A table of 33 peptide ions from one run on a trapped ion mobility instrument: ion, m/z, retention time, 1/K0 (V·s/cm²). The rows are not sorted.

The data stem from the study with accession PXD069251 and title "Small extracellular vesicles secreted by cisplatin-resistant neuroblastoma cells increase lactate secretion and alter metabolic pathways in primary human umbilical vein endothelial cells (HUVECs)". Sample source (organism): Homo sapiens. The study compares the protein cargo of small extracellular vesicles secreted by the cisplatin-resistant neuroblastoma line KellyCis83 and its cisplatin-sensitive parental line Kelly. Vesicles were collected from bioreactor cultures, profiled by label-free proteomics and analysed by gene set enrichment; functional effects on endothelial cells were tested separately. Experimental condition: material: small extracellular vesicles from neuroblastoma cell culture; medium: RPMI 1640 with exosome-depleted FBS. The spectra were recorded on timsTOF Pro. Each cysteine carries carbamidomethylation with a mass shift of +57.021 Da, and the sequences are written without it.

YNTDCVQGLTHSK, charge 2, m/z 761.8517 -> 1/K0 1.032, RT 16.1 min
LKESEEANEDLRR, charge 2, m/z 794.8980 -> 1/K0 1.074, RT 10.1 min
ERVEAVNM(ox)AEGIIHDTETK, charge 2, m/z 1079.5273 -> 1/K0 1.175, RT 26.0 min
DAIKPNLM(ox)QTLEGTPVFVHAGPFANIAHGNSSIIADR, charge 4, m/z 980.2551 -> 1/K0 1.163, RT 45.4 min
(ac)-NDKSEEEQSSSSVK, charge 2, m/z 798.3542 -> 1/K0 0.998, RT 7.9 min
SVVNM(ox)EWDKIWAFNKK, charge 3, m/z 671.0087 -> 1/K0 0.913, RT 37.5 min
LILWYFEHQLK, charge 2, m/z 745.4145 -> 1/K0 1.064, RT 43.5 min
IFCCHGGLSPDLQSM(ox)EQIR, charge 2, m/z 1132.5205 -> 1/K0 1.177, RT 28.1 min
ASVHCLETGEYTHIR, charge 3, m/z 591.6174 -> 1/K0 0.858, RT 18.7 min
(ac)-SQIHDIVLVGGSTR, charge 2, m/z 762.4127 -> 1/K0 1.045, RT 30.6 min
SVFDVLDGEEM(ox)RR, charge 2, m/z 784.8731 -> 1/K0 1.048, RT 34.1 min
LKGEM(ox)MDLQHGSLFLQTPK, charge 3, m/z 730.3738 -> 1/K0 0.967, RT 31.0 min
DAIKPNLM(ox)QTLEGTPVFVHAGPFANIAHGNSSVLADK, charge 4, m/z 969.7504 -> 1/K0 1.150, RT 44.7 min
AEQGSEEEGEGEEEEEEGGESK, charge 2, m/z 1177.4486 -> 1/K0 1.141, RT 11.3 min
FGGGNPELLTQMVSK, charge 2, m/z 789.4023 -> 1/K0 1.031, RT 37.9 min
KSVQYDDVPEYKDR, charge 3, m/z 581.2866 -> 1/K0 0.833, RT 14.5 min
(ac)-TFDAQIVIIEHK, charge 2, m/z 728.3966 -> 1/K0 1.024, RT 38.9 min
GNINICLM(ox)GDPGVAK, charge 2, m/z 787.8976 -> 1/K0 1.055, RT 29.5 min
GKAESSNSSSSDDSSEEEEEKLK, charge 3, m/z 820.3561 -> 1/K0 0.977, RT 9.7 min
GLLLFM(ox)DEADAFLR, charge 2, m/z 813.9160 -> 1/K0 1.048, RT 55.2 min
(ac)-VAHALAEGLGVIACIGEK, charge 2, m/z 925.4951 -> 1/K0 1.237, RT 53.5 min
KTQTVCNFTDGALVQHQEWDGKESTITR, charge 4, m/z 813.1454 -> 1/K0 1.002, RT 27.6 min
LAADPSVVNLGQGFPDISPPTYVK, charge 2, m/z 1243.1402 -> 1/K0 1.284, RT 49.3 min
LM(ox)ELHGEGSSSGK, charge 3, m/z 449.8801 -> 1/K0 0.806, RT 9.5 min
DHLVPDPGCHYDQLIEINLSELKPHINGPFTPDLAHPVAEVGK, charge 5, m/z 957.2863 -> 1/K0 1.123, RT 48.3 min
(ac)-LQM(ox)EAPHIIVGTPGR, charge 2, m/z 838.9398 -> 1/K0 1.080, RT 29.4 min
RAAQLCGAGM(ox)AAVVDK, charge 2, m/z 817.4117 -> 1/K0 1.058, RT 14.7 min
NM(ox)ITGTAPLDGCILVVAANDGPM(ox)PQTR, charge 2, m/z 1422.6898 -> 1/K0 1.363, RT 43.4 min
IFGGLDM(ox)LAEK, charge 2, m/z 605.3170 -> 1/K0 0.927, RT 35.4 min
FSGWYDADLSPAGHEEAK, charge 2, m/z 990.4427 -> 1/K0 1.156, RT 30.9 min
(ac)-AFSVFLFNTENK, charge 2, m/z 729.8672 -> 1/K0 0.994, RT 53.2 min
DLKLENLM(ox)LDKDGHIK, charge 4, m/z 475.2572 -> 1/K0 0.762, RT 27.3 min
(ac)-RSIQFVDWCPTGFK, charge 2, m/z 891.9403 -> 1/K0 1.094, RT 43.6 min